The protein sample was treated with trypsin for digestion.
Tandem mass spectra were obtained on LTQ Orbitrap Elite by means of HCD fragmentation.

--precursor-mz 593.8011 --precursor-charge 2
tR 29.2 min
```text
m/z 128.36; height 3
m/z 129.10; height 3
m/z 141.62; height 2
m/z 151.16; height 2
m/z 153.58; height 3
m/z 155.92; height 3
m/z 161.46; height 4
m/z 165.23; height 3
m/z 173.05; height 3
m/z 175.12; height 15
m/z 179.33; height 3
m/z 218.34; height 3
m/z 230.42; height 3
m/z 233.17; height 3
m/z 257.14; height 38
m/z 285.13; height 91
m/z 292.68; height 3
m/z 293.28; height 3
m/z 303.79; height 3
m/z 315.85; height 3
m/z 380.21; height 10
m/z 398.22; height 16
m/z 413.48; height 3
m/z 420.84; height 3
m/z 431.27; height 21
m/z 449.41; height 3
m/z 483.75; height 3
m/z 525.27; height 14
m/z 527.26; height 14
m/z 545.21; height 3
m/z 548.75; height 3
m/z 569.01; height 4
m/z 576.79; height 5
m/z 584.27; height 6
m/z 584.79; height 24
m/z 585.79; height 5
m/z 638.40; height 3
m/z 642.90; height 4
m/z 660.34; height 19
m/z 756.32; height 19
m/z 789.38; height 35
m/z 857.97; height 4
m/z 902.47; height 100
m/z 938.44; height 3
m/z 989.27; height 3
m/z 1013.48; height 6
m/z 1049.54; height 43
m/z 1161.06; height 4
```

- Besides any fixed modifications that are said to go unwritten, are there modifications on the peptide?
  No reportable modification.

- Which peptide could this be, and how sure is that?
  HFIEGGDAGKR 0.99

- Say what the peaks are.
  175.12 -> y1, 431.27 -> y4, 660.34 -> y7, 789.38 -> y8, 902.47 -> y9, 1049.54 -> y10, 525.27 -> y10 2+, 285.13 -> b2, 398.22 -> b3, 527.26 -> b4, 756.32 -> b7, 380.21 -> b3-H2O, 257.14 -> a2, 584.79 -> parent-H2O 2+

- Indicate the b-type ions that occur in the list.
  b2, b3, b4 and b7.

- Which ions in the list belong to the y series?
  y1, y4, y7, y8, y9 and y10.

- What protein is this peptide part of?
  Large ribosomal subunit protein uL30B (rpl702, P25457), residues 228 to 238; the same sequence is also encoded elsewhere (other genes: 1).